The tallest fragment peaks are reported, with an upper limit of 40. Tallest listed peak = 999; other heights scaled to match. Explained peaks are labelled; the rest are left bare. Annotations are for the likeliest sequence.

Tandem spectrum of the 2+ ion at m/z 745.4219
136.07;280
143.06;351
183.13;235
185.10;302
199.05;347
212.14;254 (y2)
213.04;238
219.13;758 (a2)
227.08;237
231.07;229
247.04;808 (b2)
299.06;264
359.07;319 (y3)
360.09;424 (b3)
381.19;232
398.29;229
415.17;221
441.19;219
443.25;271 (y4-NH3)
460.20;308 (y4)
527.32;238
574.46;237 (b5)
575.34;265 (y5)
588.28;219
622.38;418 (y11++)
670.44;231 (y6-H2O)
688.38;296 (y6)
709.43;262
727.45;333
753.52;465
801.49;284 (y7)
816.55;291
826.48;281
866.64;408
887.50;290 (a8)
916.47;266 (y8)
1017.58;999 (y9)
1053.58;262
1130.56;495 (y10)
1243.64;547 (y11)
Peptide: FVLITDILDTFGK[+8.0142]
Estimated probability: 0.99
Modifications: a heavy SILAC label on K13 | Elemental formula: C65[13C]6H112N12[15N]2O20 | Precursor mass error: -1.8 ppm | Matched intensity: 55% | Source protein: VPS35 endosomal protein-sorting factor-like (VPS35L, Q7Z3J2) | Location: 231-243 | Precursor neutral mass: 1488.829 Da

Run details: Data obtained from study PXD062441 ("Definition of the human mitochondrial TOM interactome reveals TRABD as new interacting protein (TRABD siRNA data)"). Source species: Homo sapiens. Sample details: strain: HEK293 Flp-In T-REx; material: whole cell lysate; medium: SILAC DMEM high glucose with 10% dialyzed FBS; time: 72 h after siRNA transfection; silac mix: TRABD siRNA versus non-targeting siRNA. Protein digestion was performed with trypsin. Tandem mass spectra were obtained on Orbitrap Ascend by means of HCD fragmentation. Fragment masses are of low resolution, good to about 0.5 m/z.